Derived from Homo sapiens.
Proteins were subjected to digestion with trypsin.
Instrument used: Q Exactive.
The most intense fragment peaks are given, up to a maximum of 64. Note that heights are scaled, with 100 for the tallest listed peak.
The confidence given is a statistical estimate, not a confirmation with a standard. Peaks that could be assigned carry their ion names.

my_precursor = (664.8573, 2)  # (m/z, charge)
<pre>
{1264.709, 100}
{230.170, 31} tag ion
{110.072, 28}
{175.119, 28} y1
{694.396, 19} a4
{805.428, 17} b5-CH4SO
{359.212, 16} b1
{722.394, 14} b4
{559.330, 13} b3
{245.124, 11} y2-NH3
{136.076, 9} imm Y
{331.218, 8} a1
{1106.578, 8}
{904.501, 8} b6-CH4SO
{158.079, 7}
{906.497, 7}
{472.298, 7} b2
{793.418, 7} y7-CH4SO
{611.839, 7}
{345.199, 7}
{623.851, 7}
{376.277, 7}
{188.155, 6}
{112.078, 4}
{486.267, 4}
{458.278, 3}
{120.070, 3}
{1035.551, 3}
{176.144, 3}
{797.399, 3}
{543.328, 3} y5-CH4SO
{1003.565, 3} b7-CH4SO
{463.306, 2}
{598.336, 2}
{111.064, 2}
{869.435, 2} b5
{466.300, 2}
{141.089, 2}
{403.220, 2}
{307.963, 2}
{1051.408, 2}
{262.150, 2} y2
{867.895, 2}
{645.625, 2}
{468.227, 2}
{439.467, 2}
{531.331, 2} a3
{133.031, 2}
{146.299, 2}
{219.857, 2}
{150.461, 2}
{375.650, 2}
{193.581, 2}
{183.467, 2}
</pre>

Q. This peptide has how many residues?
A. Peptide length = 9 residues.

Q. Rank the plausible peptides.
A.
* (+229.16)-ELSYM(+15.99)VVSR [99%]

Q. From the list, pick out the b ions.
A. b1, b2, b3, b4 and b5.

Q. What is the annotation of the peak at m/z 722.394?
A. m/z 722.394 is b4: the first 4 residues (ELSY), charge 1+.